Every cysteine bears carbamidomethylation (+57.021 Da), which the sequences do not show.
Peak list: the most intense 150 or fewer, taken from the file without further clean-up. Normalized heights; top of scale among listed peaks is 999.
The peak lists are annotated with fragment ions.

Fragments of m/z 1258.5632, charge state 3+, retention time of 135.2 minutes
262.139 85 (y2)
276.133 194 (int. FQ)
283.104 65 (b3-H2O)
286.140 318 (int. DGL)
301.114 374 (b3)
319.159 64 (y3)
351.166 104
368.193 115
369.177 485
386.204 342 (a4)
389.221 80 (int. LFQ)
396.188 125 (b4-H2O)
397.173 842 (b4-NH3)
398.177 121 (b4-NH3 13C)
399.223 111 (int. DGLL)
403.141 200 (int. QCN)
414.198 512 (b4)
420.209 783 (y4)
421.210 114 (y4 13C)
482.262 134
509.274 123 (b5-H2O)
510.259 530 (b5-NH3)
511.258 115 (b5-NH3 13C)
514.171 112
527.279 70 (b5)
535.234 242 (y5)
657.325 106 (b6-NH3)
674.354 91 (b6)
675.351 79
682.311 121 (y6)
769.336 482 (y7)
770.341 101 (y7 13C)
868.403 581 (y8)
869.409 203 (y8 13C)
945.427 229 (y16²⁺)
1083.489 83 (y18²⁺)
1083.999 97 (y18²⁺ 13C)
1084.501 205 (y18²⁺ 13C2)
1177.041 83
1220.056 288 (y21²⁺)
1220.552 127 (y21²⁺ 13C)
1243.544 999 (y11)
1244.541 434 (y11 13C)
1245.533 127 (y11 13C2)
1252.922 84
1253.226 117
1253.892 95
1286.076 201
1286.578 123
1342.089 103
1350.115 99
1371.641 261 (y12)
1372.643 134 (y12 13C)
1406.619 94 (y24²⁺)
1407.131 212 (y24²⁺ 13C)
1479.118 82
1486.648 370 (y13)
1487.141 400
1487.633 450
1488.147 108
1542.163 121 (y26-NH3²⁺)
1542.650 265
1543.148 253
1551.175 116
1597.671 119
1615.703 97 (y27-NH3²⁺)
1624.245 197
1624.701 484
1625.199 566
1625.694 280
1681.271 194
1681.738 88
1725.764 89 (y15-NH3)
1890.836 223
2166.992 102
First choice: QDGLLFQCNQMSADYLFQQDKPYDVSFDTGDK (99%)
Modifications: only the fixed ones | Monoisotopic mass: 3772.6661 Da | Intensity explained: 65% | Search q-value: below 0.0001 | Source protein: Glutamate decarboxylase 1 (unc-25, G5EDB7) | Order not shown by the fragments: Q1-G3, Q7-C8, N9-M11, S12-D14, Y15-L16, F17-Q19, P22-D24, D31-K32

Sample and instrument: The material is from Caenorhabditis elegans. The sample: material: whole animals, neuronal proteins labelled by TurboID; genotype: pan-neuronal pkc-1(A160E) gain of function; pan-neuronal TurboID; time: young adult; extract: streptavidin-enriched proteins, total peptides. Digested with trypsin. The peptide ions were fragmented by HCD; the mass spectrometer was Q Exactive HF.